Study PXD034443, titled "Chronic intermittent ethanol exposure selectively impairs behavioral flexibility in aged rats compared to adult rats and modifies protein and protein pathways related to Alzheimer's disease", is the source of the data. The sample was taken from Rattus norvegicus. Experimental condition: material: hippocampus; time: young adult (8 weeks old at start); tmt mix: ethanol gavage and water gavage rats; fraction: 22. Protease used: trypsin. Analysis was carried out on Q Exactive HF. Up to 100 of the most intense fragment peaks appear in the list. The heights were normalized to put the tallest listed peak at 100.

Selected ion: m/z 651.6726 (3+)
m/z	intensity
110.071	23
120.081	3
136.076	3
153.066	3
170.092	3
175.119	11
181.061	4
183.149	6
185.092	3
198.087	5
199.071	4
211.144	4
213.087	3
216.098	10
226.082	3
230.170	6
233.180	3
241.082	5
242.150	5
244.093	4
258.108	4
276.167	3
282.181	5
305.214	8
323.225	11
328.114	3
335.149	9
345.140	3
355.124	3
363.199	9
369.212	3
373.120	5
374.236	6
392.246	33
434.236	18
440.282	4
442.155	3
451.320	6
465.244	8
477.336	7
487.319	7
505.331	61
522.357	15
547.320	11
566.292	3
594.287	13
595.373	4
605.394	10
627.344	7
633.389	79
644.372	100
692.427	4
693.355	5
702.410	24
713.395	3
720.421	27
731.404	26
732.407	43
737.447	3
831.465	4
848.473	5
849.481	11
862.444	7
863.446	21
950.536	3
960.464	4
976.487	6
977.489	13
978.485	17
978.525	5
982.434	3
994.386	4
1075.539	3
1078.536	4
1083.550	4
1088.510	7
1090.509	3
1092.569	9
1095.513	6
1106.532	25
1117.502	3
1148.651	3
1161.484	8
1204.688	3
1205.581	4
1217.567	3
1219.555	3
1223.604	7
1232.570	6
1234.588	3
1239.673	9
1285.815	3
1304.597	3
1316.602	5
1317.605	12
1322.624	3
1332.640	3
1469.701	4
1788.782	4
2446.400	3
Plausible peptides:
1) [TMTpro]-SLQSQENMSPLASTR	99%
Modifications: a TMTpro tag on the N-terminus; Molecular formula: C74[13C]7H138N22[15N]2O29S; Calculated monoisotopic mass: 1951.9958 Da; Precursor error: +0.1 ppm; Matched intensity: 55%; Species: Rattus norvegicus; Observed mass: 1951.996 Da
Fragment matches:
| m/z | ion |
|---|---|
| 175.119 | y1 |
| 183.149 | PL-CO internal |
| 185.092 | SP internal |
| 198.087 | QS-H2O internal |
| 211.144 | PL internal |
| 216.098 | QS internal |
| 226.082 | EN-H2O internal |
| 242.150 | LQ internal |
| 244.093 | EN internal |
| 258.108 | QE internal |
| 276.167 | y2 |
| 282.181 | PLA internal |
| 305.214 | intact tag |
| 345.140 | SQE internal |
| 363.199 | y3 |
| 369.212 | SPLA internal |
| 392.246 | b1 |
| 434.236 | y4 |
| 477.336 | a2 |
| 487.319 | b2-H2O |
| 505.331 | b2 |
| 547.320 | y5 |
| 605.394 | a3 |
| 627.344 | y6-NH3 |
| 633.389 | b3 |
| 644.372 | y6 |
| 692.427 | a4 |
| 702.410 | b4-H2O |
| 713.395 | y7-H2O |
| 720.421 | b4 |
| 731.404 | y7 |
| 848.473 | b5 |
| 862.444 | y8 |
| 976.487 | y9 |
| 1088.510 | y10-NH3 |
| 1205.581 | b8-NH3 |